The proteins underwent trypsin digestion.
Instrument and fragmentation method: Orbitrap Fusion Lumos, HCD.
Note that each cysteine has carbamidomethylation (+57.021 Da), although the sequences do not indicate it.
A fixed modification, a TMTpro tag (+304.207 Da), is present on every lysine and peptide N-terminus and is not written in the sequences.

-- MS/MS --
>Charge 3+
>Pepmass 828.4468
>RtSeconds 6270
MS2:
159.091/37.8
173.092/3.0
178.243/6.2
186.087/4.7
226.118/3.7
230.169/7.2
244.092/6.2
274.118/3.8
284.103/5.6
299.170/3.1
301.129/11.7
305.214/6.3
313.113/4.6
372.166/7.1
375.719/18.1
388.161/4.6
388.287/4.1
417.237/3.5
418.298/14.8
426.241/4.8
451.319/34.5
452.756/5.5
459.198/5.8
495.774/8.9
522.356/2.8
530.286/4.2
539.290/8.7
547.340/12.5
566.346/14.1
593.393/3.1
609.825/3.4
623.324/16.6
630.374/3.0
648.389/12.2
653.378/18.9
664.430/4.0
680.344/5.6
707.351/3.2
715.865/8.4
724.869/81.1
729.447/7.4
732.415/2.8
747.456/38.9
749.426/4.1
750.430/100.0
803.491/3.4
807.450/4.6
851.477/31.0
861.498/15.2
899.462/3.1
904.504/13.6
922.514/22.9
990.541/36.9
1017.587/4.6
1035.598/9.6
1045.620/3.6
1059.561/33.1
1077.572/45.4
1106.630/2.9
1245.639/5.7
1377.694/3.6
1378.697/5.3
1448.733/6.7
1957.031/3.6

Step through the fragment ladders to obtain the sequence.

Precursor neutral mass is 2482.319 Da (m/z 828.4468, charge state 3+).

y series, C-terminal residue first, counted from water plus a proton (19.018):
y1 451.319: +432.301 = K(+304.21)
y2 566.346: +115.027 = D
y3 653.378: +87.032 = S
y4 750.430: +97.052 = P
y5 851.477: +101.047 = T
y6 922.514: +71.037 = A
y7 1035.598: +113.084 = L/I
y8 1106.630: +71.032 = A
MH+ minus the last y ion: 1376.70 = an unassigned stretch

b ladder as read from the N-terminus, with a proton (1.007) as the base:
b1 418.298: +417.291 = L/I with the terminal +304.21
b2 547.340: +129.042 = E
b3 648.389: +101.049 = T
b4 747.456: +99.067 = V
b5 861.498: +114.042 = N
b6 990.541: +129.043 = E
b7 1077.572: +87.031 = S
b9 1377.694: +300.122 = a mass that would fit H + Y, or N + W
b10 1448.733: +71.039 = A

Together the steps give LETVNES<gap 300.122>ALATPSDK, with each open stretch written as its mass. Each L may be isoleucine.

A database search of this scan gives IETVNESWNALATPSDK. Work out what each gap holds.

300.122: WN, 300.122 by calculation
Its calculated mass is 2482.320 Da, and the precursor gives 2482.319.

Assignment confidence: secure
Marked peaks: imm W 159.091; internal AT 173.092; internal NA 186.087; internal NE 244.092; internal SW 274.118; internal NAL 299.170; internal WN 301.129; intact tag 305.214; internal WNA 372.166; y4++ 375.719; internal SWN 388.161; y5-H2O++ 417.237; b1 418.298; y5++ 426.241; y1 451.319; y6-H2O++ 452.756; internal SWNA 459.198; b2 547.340; y2 566.346; b3-H2O 630.374; b3 648.389; y3 653.378; b4-H2O 729.447; y4-H2O 732.415; b4 747.456; y4 750.430; y5 851.477; b5 861.498; y6-H2O 904.504; y6 922.514; b6 990.541; y7-H2O 1017.587; y7 1035.598; b7-H2O 1059.561; b7 1077.572; y8 1106.630; b8-H2O 1245.639; b9 1377.694; b9 M+1 1378.697; b10 1448.733